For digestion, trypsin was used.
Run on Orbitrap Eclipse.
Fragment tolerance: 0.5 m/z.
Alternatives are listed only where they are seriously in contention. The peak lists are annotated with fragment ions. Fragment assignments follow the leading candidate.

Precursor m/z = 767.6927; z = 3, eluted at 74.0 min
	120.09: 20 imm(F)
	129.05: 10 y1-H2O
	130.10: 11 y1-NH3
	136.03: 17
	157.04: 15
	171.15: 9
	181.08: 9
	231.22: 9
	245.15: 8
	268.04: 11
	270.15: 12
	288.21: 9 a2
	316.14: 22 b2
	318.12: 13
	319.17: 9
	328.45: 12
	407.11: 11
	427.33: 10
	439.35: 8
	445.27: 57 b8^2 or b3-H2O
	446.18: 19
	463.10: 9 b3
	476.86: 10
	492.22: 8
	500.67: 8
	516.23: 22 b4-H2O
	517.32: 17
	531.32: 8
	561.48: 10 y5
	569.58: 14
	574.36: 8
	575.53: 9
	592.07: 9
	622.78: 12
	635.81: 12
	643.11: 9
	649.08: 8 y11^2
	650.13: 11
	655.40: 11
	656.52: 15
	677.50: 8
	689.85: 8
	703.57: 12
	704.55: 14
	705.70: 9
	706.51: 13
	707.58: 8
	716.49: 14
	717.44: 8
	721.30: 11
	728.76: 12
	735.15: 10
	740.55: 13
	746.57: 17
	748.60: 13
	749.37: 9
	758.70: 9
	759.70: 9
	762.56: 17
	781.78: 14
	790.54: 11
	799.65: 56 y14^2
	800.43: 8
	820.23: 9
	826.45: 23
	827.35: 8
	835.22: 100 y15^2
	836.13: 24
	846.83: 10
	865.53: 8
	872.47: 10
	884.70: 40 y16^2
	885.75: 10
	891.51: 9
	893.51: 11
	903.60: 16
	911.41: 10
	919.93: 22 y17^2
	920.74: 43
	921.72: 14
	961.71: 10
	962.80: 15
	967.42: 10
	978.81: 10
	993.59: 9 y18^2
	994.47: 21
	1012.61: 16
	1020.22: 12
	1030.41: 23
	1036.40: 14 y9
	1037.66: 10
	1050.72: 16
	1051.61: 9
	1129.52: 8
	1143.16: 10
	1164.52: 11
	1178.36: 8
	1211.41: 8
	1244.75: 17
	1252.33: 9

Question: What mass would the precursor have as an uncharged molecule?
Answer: Subtract 1.00728 from the m/z and multiply the result by 3: 2300.056 Da.

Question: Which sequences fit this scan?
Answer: EWM(+15.99)AVAGQDNFDGFRLEATK
Est. probability: 99%